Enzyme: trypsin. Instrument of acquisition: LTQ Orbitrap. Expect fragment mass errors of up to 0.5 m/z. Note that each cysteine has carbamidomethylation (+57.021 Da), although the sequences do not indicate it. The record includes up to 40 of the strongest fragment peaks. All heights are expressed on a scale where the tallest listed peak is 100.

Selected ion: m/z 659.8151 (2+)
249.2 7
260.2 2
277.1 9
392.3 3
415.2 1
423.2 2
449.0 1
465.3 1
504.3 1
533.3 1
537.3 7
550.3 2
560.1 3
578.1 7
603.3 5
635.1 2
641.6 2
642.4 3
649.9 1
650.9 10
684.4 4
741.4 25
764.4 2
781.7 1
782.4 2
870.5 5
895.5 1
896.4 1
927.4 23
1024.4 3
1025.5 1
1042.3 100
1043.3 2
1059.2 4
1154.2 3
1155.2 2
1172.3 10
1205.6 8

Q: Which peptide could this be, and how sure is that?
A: IYDGEGFNYIK
How sure: high

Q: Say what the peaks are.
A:
mz,ion
249.2,a2
277.1,b2
392.3,b3
423.2,y3
537.3,y4
560.1,b5-18
578.1,b5
603.3,y10^2
650.9,p-18^2
684.4,y5
741.4,y6
782.4,b7
870.5,y7
896.4,b8
927.4,y8
1024.4,y9-18
1042.3,y9
1043.3,y9 13C
1059.2,b9
1172.3,b10
1205.6,y10

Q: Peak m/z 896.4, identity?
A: Ion b8 is the peak at m/z 896.4: the first 8 residues (IYDGEGFN), charge 1+.